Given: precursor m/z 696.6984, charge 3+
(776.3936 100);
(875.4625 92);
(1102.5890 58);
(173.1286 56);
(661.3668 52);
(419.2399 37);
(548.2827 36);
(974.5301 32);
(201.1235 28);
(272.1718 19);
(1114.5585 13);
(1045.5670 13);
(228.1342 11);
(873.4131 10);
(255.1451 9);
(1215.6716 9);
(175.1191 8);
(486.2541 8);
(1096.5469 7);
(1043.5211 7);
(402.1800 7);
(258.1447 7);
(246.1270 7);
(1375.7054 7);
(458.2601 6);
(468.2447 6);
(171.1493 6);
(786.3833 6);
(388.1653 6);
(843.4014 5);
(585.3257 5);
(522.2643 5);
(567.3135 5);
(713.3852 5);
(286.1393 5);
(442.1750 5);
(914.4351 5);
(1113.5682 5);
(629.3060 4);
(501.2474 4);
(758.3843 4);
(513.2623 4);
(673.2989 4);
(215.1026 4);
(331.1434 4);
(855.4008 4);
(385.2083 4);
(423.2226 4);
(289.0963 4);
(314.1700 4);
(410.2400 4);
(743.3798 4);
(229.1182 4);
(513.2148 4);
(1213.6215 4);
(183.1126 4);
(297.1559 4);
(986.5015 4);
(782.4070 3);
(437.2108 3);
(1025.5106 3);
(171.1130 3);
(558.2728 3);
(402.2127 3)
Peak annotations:
175.1191	y1 +R
272.1718	y2 +P
419.2399	y3 +F
548.2827	y4 +E
661.3668	y5 +I
776.3936	y6 +D
875.4625	y7 +V
974.5301	y8 +V
1045.5670	y9 +A
1102.5890	y10 +G
1215.6716	y11 +I
1375.7054	y12 +C[Carbamidomethyl]
201.1235	b2 +SI
258.1447	b3 +G
486.2541	b5 +N[Deamidated]I
585.3257	b6 +V
713.3852	b7 +Q
873.4131	b8 +C[Carbamidomethyl]
986.5015	b9 +I
1043.5211	b10 +G
1114.5585	b11 +A
1213.6215	b12 +V
255.1451	y2-17
402.2127	y3-17
758.3843	y6-18
743.3798	y13-18^2
183.1126	b2-18
468.2447	b5-18
567.3135	b6-18
855.4008	b8-18
1025.5106	b10-18
1096.5469	b11-18
173.1286	a2
458.2601	a5
171.1130	internal-IG
215.1026	internal-VD
228.1342	internal-VQ
229.1182	internal-N[Deamidated]I
286.1393	internal-IGN[Deamidated]
289.0963	internal-QC[Carbamidomethyl]
314.1700	internal-VVD
331.1434	internal-C[Carbamidomethyl]IG
385.2083	internal-GN[Deamidated]IV
388.1653	internal-VQC[Carbamidomethyl]
402.1800	internal-QC[Carbamidomethyl]I
501.2474	internal-IVQC[Carbamidomethyl]
Best match: SIGN[Deamidated]IVQC[Carbamidomethyl]IGAVVDIEFPR
Match confidence: high, 98%
Alternatives: none
Explained intensity: 90%
Cleavages seen: 16 of 18
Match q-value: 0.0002
Protein's organism: Cupriavidus necator
Neutral mass: 2087.073 Da

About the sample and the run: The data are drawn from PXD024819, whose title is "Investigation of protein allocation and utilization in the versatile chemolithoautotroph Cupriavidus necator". Organism: Cupriavidus necator H16. Bead-beating lysis in urea/TEAB, DTT reduction, chloroacetamide alkylation, Lys-C and trypsin digestion, SPE cleanup; nanoLC C18 (50 cm) 90 min gradient on Q Exactive HF, data-dependent top-8 acquisition, label-free. The sample: strain: H16 (DSM 428); genome: GCA_000009285.2; material: whole cells; setting: chemostat steady state; medium: minimal medium, ammonium limitation (fructose carbon source); dilution rate: 0.25 per hour. Enzymatic digestion was performed using trypsin. Data were collected with HCD fragmentation on Q Exactive HF.